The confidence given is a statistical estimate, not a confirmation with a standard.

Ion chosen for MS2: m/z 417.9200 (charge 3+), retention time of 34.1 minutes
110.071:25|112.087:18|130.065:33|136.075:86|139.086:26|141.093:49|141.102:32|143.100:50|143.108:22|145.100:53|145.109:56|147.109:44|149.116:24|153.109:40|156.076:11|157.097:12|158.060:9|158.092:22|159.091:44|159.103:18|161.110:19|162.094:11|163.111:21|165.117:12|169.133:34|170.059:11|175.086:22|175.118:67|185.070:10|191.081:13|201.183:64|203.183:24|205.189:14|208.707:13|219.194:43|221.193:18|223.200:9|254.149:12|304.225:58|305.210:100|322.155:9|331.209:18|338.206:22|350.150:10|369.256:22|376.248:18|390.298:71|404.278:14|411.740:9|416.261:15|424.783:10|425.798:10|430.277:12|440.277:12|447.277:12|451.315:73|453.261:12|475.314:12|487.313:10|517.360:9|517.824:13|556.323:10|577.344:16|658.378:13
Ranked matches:
* (itraq8)-VRDFVVGR | very likely
Modified residues: an iTRAQ 8-plex tag on the N-terminus | Molecular formula: C49[13C]7H94N17[15N]O14 | Theoretical neutral mass: 1250.7402 Da | Share of listed intensity explained: 19% | Bonds covered: 5 of 7 | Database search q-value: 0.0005 | Measured neutral mass: 1250.738 Da
Peak labels:
  112.087 imm. R-NH3
  158.092 y1-NH3
  175.118 y1
  305.210 intact tag
  331.209 y3
  338.206 b3++
  404.278 b1
  411.740 b4++
  430.277 y4
  577.344 y5
  658.378 b3-NH3

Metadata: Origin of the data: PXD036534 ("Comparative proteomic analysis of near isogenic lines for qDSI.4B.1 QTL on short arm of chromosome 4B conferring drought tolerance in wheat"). The sample was obtained from Triticum aestivum. The sample: strain: near-isogenic line pair qDSI.4B.1-8; material: flag leaf; time: 7 days after anthesis; fraction: 8. The digest was prepared with trypsin. MS/MS acquired on Q Exactive HF.